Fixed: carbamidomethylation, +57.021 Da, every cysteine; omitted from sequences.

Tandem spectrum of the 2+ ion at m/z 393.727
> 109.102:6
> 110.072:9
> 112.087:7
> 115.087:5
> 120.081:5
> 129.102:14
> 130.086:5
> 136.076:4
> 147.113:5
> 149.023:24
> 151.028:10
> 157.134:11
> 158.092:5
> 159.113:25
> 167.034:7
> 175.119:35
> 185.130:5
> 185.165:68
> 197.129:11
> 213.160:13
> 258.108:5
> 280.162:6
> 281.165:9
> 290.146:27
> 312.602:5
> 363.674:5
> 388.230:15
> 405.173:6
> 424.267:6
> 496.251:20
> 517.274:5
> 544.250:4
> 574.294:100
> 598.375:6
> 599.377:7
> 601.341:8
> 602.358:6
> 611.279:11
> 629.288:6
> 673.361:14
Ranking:
1. LVGEAAAR - 0.98
Molecular formula: C33H59N11O11
Bond coverage: 5 of 7
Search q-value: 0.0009
Taxon: Burkholderia thailandensis
Measured neutral mass: 785.439 Da
Stretches of unproven order: none
Fragment annotation: immonium R-NH3 112.087, y1-NH3 158.092, y1 175.119, a2 185.165, b2 213.160, int. GEA 258.108, y4 388.230, y5 517.274, y6 574.294, y7 673.361

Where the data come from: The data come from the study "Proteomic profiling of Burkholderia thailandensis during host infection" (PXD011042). The study covers Homo sapiens and Burkholderia thailandensis. Recorded for this sample: extract: total lysate (input); fraction: gel band 9. Proteins were cut into peptides with trypsin. Analysis was carried out on Q Exactive.